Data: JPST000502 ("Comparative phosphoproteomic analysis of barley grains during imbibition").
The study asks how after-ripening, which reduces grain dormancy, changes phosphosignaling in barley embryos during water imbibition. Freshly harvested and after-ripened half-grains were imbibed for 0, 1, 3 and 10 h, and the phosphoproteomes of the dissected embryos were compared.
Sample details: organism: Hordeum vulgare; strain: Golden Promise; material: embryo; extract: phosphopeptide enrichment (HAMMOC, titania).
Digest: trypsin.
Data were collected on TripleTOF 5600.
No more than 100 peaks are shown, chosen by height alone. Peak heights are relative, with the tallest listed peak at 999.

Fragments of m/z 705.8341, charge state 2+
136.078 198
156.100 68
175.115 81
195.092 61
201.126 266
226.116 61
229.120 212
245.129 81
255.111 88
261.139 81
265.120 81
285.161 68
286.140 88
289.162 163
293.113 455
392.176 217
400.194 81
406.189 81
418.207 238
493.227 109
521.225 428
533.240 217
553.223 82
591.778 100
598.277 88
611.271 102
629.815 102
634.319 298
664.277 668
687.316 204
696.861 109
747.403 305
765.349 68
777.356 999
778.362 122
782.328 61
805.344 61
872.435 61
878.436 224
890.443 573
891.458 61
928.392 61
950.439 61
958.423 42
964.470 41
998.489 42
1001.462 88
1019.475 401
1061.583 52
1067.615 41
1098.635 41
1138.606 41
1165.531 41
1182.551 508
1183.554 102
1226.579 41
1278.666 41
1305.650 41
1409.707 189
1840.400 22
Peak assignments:
ion	m/z
y2 +NR	289.162
y3 +E	418.207
y4 +D	533.240
y5 +M	664.277
y6 +L	777.356
y7 +I	890.443
y8 +E	1019.475
y9 +Y	1182.551
y9^2	591.778
b2 +DI	229.120
b3 +Y	392.176
b4 +E	521.225
b5 +I	634.319
b6 +L	747.403
b7 +M	878.436
y3-H2O	400.194
y7-H2O	872.435
y8-H2O	1001.462
y9-NH3	1165.531
a2	201.126
int. YE-CO	265.120
int. YE	293.113
imm(Y)	136.078
y6 13C	778.362
y9 13C	1183.554
Call: DIYEILMDENR (confidence 95%)
Modifications: none; Calculated monoisotopic mass: 1409.6497 Da; Precursor mass error: +2.8 ppm; Bonds covered: 8 of 10; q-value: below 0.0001; Stretches of unproven order: D1-I2, N10-R11